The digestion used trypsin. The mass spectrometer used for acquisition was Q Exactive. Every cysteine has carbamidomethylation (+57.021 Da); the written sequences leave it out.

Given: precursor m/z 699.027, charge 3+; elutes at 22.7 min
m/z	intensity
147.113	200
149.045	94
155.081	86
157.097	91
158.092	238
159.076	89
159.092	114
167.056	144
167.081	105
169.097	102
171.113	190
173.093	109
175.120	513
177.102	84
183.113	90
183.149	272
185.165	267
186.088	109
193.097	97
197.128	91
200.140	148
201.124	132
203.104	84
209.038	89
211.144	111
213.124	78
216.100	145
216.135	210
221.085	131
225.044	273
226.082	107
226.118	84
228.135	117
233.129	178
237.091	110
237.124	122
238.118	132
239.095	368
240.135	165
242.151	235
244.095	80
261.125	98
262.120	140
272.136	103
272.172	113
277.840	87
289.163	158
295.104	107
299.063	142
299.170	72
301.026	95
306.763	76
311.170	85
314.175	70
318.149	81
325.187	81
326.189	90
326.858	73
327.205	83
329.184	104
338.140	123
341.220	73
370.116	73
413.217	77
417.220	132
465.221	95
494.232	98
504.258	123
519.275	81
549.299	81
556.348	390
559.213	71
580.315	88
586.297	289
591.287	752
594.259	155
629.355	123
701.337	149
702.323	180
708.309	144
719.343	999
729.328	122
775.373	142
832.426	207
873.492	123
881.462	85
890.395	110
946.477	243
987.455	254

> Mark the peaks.
175.120 -> y1 +R, 289.163 -> y2 +N, 417.220 -> y3 +Q, 504.258 -> y4 +S, 591.287 -> y5 +S, 719.343 -> y6 +Q, 832.426 -> y7 +I, 946.477 -> y8 +N, 242.151 -> b3 +AGL, 329.184 -> b4 +S, 556.348 -> b6 +KV, 327.205 -> b7^2 +P, 873.492 -> b9 +YG, 158.092 -> y1-NH3, 272.136 -> y2-NH3, 701.337 -> y6-H2O, 702.323 -> y6-NH3, 465.221 -> y8-NH3^2, 311.170 -> b4-H2O, 594.259 -> int. PYGFE

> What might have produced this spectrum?
  AGLSKVPYGFENIQSSQNR (99%)

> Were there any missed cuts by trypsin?
Yes; the enzyme missed 1, after K5.

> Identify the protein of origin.
Secreted protein (NITMOv2_4759, A0A0K2GJJ5), residues 175 to 193.

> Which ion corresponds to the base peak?
m/z 719.343 represents y6, namely the last 6 residues (QSSQNR), charge 1+.